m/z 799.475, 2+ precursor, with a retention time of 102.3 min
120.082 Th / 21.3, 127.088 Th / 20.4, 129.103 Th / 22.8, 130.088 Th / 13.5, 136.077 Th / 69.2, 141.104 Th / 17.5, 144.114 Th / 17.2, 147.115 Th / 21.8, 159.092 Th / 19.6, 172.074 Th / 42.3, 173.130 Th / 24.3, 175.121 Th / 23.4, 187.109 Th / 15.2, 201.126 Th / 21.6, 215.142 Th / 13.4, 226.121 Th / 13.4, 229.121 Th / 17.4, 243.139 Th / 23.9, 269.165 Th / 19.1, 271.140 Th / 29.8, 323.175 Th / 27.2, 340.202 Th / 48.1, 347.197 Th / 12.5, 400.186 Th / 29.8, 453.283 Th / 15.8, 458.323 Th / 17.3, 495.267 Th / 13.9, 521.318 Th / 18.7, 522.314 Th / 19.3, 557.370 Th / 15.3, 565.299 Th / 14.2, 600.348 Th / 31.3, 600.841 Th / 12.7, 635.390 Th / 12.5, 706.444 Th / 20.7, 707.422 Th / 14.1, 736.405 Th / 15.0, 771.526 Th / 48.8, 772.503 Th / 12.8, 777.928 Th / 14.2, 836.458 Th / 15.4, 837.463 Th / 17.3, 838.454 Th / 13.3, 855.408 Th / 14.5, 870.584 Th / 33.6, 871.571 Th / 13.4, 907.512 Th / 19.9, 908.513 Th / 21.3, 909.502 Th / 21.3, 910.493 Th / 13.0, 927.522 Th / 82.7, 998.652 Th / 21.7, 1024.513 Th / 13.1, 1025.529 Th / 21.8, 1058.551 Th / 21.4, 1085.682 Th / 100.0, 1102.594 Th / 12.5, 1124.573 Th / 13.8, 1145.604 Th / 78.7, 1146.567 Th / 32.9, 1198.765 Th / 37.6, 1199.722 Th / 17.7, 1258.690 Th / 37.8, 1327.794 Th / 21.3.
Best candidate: GNVEISQVTIVGIIR
Certainty: 99%
Mods: none; Matched intensity: 25%; Species: Homo sapiens; Termini: one end was not made by the enzyme; Residues the ladder does not order: G1-N2, T9-I14
Fragment annotation:
120.082 Th / 21.3 ?, 127.088 Th / 20.4 ?, 129.103 Th / 22.8 ?, 130.088 Th / 13.5 ?, 136.077 Th / 69.2 ?, 141.104 Th / 17.5 ?, 144.114 Th / 17.2 ?, 147.115 Th / 21.8 ?, 159.092 Th / 19.6 ?, 172.074 Th / 42.3 b_2, 173.130 Th / 24.3 ?, 175.121 Th / 23.4 y_1, 187.109 Th / 15.2 ?, 201.126 Th / 21.6 ?, 215.142 Th / 13.4 ?, 226.121 Th / 13.4 ?, 229.121 Th / 17.4 ?, 243.139 Th / 23.9 ?, 269.165 Th / 19.1 ?, 271.140 Th / 29.8 b_3, 323.175 Th / 27.2 ?, 340.202 Th / 48.1 ?, 347.197 Th / 12.5 ?, 400.186 Th / 29.8 b_4, 453.283 Th / 15.8 ?, 458.323 Th / 17.3 ?, 495.267 Th / 13.9 b_5-H2O, 521.318 Th / 18.7 ?, 522.314 Th / 19.3 ?, 557.370 Th / 15.3 ?, 565.299 Th / 14.2 ?, 600.348 Th / 31.3 ?, 600.841 Th / 12.7 ?, 635.390 Th / 12.5 ?, 706.444 Th / 20.7 ?, 707.422 Th / 14.1 ?, 736.405 Th / 15.0 ?, 771.526 Th / 48.8 y_7, 772.503 Th / 12.8 ?, 777.928 Th / 14.2 ?, 836.458 Th / 15.4 ?, 837.463 Th / 17.3 ?, 838.454 Th / 13.3 ?, 855.408 Th / 14.5 ?, 870.584 Th / 33.6 y_8, 871.571 Th / 13.4 ?, 907.512 Th / 19.9 ?, 908.513 Th / 21.3 ?, 909.502 Th / 21.3 ?, 910.493 Th / 13.0 ?, 927.522 Th / 82.7 ?, 998.652 Th / 21.7 y_9, 1024.513 Th / 13.1 ?, 1025.529 Th / 21.8 ?, 1058.551 Th / 21.4 ?, 1085.682 Th / 100.0 y_10, 1102.594 Th / 12.5 ?, 1124.573 Th / 13.8 ?, 1145.604 Th / 78.7 ?, 1146.567 Th / 32.9 ?, 1198.765 Th / 37.6 y_11, 1199.722 Th / 17.7 ?, 1258.690 Th / 37.8 ?, 1327.794 Th / 21.3 y_12.

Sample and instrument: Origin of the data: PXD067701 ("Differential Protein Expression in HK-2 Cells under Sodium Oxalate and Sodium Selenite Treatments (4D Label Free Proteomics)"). The analysed material came from Homo sapiens. Sample conditions: strain: HK-2; material: cells. Proteins were digested with trypsin. The measurements used Q Exactive as the mass spectrometer and HCD for fragmentation.